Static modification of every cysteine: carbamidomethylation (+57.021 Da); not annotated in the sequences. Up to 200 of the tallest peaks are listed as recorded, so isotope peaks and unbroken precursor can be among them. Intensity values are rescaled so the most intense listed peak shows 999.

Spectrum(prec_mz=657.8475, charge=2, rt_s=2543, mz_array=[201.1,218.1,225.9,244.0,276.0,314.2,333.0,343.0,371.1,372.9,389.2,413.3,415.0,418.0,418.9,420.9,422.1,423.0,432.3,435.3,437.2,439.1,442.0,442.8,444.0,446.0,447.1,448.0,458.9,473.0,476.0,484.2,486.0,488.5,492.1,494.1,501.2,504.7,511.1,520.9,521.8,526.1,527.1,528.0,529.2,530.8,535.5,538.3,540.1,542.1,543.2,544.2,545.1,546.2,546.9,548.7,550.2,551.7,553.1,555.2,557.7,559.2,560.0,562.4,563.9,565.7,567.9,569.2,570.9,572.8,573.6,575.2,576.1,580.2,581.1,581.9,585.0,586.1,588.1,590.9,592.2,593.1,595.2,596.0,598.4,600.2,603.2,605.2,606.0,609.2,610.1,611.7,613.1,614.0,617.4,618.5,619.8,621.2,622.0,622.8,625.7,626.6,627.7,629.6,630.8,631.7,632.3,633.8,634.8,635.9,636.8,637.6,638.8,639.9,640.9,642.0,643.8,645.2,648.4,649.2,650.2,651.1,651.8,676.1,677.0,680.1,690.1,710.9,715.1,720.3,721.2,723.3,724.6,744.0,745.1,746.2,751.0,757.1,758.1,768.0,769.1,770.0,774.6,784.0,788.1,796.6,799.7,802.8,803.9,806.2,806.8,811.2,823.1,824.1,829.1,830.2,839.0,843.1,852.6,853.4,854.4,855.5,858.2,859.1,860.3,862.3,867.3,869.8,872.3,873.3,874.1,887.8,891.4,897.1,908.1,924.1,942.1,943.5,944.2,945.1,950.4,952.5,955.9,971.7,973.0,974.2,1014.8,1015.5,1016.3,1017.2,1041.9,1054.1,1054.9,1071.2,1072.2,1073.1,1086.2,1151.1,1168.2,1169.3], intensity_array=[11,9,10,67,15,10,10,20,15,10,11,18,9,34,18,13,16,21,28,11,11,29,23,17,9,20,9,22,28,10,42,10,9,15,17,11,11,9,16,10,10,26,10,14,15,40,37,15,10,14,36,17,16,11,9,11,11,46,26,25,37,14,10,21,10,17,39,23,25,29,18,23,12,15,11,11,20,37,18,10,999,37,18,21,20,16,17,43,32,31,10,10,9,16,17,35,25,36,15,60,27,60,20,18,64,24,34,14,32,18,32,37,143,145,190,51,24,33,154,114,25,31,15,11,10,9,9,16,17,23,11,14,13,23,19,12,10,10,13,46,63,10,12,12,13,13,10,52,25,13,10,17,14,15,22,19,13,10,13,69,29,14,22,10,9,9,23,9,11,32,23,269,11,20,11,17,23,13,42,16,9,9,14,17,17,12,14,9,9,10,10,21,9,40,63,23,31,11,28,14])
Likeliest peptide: VAEAAENVLEAAK [fairly confident, 90%]
Precursor mass error: -1.7 ppm
Bond coverage: 4 of 12
Measured neutral mass: 1313.680 Da
Order not fixed by the main ion series: V1-A4, N7-L9, E10-K13
Peak assignments: 343.0 = a4+, 418.0 = y4+, 442.0 = b5+, 553.1 = b6-H2O+, 570.9 = b6+, 648.4 = p-H2O++, 873.3 = y8+, 874.1 = y8+ 13C, 944.2 = y9+, 945.1 = y9+ 13C

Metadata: Digestion protease: trypsin. Fragmented using CID. MS2 resolution: low (0.5 m/z tolerance).